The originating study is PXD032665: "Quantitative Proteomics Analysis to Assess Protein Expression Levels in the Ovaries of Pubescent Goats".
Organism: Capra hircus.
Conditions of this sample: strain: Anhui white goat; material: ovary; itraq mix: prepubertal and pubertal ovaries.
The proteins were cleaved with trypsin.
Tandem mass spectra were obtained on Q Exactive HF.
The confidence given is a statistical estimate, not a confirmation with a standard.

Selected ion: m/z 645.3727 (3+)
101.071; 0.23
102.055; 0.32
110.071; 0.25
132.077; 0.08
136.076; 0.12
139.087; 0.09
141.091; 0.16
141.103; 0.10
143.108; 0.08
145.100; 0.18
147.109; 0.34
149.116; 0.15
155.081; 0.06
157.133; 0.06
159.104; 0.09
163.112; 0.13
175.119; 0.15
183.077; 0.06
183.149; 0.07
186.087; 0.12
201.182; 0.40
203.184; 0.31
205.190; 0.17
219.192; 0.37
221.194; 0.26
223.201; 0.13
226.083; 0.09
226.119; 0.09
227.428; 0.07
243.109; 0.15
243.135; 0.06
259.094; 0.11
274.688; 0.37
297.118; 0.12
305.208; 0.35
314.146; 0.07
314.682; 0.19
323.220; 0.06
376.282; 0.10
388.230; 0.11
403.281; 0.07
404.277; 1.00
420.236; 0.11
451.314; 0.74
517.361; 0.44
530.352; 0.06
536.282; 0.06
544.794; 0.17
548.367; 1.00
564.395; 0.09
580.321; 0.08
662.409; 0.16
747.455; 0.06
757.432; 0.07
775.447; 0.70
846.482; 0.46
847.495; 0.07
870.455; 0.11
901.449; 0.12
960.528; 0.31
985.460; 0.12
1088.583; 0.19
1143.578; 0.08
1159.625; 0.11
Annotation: {"101.071": "imm. Q", "102.055": "imm. E", "186.087": "int. AN", "243.109": "int. NQ", "274.688": "y2^2", "305.208": "tag ion", "314.146": "int. ANQ", "376.282": "a1", "404.277": "b1", "451.314": "y1", "517.361": "b2", "548.367": "y2", "662.409": "y3", "747.455": "a4", "757.432": "b4-H2O", "775.447": "b4", "846.482": "b5", "960.528": "b6", "1088.583": "b7", "1159.625": "b8"}
Possible identities:
1. [iTRAQ8plex]-VLEEANQAINPK[iTRAQ8plex] [high, 99%]
Modified residues: an iTRAQ 8-plex tag on the N-terminus and an iTRAQ 8-plex tag on K12
Formula: C71[13C]14H144N22[15N]2O26
Theoretical neutral mass: 1933.1094 Da
Mass error: -6.8 ppm
Bond coverage: 10 of 11
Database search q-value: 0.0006
From protein: RNA helicase (DDX17, A0A452FIP5)
Position in protein: 536-547
Measured neutral mass: 1933.096 Da
Residues whose order the peaks leave open: none